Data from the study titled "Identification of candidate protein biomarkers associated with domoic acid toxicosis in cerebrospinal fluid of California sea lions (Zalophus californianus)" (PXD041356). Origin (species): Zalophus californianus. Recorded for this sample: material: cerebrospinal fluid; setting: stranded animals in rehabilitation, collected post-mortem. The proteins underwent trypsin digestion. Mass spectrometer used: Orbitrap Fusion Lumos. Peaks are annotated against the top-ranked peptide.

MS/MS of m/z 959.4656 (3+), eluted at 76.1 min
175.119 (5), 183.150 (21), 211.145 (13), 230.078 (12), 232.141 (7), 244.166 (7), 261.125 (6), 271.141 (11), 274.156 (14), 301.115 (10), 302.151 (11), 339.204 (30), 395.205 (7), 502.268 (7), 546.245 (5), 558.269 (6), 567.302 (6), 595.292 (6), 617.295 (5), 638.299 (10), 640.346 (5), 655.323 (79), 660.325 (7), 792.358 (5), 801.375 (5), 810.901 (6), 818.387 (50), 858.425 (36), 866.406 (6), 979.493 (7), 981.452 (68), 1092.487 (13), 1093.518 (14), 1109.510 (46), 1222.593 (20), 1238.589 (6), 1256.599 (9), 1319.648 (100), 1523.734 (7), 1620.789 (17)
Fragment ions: y(1) = 175.12; y(2) = 232.14; y(3) = 395.21; y(4) = 558.27; y(5) = 655.32; y(6) = 818.39; y(7) = 981.45; y(8) = 1109.51; y(9) = 1222.59; y(10) = 1319.65; y(10)^2 = 660.33; y(12) = 1523.73; y(13) = 1620.79; y(13)^2 = 810.90; b(3) = 271.14; b(8) = 866.41; b(9) = 979.49; b(12) = 1256.60; y(5)-NH3 = 638.30; y(8)-NH3 = 1092.49; b(7)-NH3 = 792.36; b(12)-H2O = 1238.59; PL-CO internal = 183.15; PL internal = 211.15; YP internal = 261.13; PGF internal = 302.15; PLQ internal = 339.20; PLQY internal = 502.27; PGFPLQ internal = 640.35
Suggested sequence: VGNVEYFGLGGYPGFPLQYYPYYGR
Match confidence: 99%
Modifications: none; Molecular formula: C141H186N30O36; Calculated mass: 2875.3646 Da; Error: +3.6 ppm; Backbone bonds with an ion: 15 of 24; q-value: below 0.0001; Organism: Zalophus californianus; Order not shown by the fragments: V1-N3, V4-G8, G10-Y12, G14-F15